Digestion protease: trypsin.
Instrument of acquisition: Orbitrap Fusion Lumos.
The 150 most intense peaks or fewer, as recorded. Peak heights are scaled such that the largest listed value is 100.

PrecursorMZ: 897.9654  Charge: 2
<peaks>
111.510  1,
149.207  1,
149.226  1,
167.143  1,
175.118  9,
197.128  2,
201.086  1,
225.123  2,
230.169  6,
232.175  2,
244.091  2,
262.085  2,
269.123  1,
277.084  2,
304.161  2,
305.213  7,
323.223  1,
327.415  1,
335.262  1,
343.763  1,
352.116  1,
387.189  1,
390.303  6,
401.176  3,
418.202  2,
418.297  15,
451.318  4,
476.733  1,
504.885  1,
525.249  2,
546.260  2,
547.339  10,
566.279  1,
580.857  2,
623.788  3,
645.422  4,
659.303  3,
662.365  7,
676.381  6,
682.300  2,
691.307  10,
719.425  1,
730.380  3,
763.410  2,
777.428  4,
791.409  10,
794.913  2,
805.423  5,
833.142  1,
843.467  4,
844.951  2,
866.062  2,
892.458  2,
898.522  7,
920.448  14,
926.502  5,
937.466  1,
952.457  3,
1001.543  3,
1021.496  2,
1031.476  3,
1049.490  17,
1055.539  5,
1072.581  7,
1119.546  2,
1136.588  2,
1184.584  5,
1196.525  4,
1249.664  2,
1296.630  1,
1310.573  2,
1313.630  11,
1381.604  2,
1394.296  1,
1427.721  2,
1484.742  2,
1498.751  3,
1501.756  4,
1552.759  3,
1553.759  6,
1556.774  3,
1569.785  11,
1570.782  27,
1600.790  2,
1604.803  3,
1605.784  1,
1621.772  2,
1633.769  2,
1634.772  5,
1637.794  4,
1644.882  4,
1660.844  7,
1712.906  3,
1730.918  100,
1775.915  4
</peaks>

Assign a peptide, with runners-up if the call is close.
[TMTpro]-IEEEM[Oxidation]LALQNER (high)

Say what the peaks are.
mz,ion
175.118,y1
304.161,y2
305.213,whole tag
390.303,a1
401.176,y3-NH3
418.202,y3
418.297,b1
546.260,y4
547.339,b2
676.381,b3
730.380,y6
777.428,a4
805.423,b4
843.467,y7
926.502,y8-CH4SO
952.457,b5
1001.543,b6-CH4SO
1055.539,y9-CH4SO
1072.581,b7-CH4SO
1119.546,y9
1136.588,b7
1184.584,y10-CH4SO
1249.664,b8
1313.630,y11-CH4SO

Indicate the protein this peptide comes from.
Serine/threonine-protein kinase TAO1 (Taok1, Q5F2E8), residues 849 to 860.

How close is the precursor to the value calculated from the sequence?
Using the theoretical m/z of 897.9650, one obtains an error of +0.5 ppm.

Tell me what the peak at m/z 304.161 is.
The annotation at m/z 304.161 is y2, which stands for the last 2 residues (ER), charge 1+.